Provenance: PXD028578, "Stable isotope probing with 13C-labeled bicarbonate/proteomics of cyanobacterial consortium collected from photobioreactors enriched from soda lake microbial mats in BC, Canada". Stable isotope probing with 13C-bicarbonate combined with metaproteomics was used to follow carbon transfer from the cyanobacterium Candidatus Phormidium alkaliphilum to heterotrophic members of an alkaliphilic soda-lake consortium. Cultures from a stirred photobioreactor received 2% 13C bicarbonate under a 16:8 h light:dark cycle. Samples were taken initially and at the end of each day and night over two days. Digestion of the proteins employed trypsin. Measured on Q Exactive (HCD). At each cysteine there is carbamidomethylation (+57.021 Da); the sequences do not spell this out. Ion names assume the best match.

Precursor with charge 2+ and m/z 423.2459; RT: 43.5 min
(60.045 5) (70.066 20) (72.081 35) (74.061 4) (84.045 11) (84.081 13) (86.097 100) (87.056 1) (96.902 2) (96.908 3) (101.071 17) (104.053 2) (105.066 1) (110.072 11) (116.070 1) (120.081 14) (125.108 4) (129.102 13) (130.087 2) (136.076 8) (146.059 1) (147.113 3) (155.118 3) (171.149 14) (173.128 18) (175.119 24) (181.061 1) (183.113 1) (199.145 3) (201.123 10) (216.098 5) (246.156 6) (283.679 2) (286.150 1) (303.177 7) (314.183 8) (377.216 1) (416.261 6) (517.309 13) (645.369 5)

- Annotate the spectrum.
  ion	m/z
Imm-S	60.045
Imm-T	74.061
Imm-Q-NH3	84.045
Imm-L/I	86.097
Imm-Q	101.071
a2	173.128
y1	175.119
b2-H2O	183.113
b2	201.123
int. SQ	216.098
y2-NH3	286.150
y2	303.177
y5-H2O++	314.183
y3	416.261
y4	517.309
y5	645.369

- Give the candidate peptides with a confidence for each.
  1. LSQTLQR (very strong, 99%)

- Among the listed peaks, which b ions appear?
  b2.

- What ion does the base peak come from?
  That peak, m/z 86.097, is Imm-L/I: the immonium ion of leucine or isoleucine.